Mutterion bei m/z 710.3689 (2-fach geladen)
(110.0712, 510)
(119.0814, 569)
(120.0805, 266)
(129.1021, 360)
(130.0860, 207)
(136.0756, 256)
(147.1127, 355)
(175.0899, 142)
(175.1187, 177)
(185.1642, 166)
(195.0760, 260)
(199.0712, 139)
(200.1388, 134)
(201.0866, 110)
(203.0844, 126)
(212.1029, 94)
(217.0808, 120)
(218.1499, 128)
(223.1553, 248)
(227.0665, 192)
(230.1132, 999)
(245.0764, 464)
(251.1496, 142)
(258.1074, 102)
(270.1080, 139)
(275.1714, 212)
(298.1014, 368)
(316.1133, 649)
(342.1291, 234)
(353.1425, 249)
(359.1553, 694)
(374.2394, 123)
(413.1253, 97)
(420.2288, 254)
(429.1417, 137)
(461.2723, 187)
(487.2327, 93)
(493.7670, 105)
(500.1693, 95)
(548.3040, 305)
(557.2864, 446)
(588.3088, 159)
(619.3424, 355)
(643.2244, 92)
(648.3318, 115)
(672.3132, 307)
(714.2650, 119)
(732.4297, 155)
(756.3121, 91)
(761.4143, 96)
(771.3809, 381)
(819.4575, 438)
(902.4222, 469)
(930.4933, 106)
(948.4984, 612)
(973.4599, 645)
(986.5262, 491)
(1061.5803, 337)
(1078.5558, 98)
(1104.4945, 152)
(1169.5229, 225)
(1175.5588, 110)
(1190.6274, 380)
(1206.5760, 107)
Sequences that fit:
1. TQEIESLASSVGAK	99%
Modified residues: none | Elemental formula: C59H102N16O24 | Calculated mass: 1418.7253 Da | Intensity explained: 38% | Protein match: A-kinase anchor protein 9 (Akap9, Q70FJ1) | Species: Mus musculus
Labelled peaks:
* 230.11 = b2
* 359.16 = b3
* 948.50 = y10
* 819.46 = y9
* 1190.63 = y12
* 129.10 = y1-H2O
* 147.11 = y1
* 619.34 = y7
* 1061.58 = y11
* 548.30 = y6
* 342.13 = b3-NH3
* 275.17 = y3
* 130.09 = y1-NH3
* 461.27 = y5
* 732.43 = y8
* 200.14 = y2-H2O
* 218.15 = y2
* 374.24 = y4
* 930.49 = y10-H2O
* 212.10 = b2-H2O
Looks chimeric with: EDAMAMVDHC(cam)LK [z=2] - b2 245.08, b3 316.11, y3 420.23, y4 557.29, y5 672.31, y6 771.38, y7 902.42, y8 973.46, y9 1104.49

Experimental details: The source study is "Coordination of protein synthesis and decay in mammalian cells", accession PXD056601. The sample analysed here came from Mus musculus. Proteins were digested with trypsin. Fragmentation: HCD; instrument: Orbitrap Exploris 480.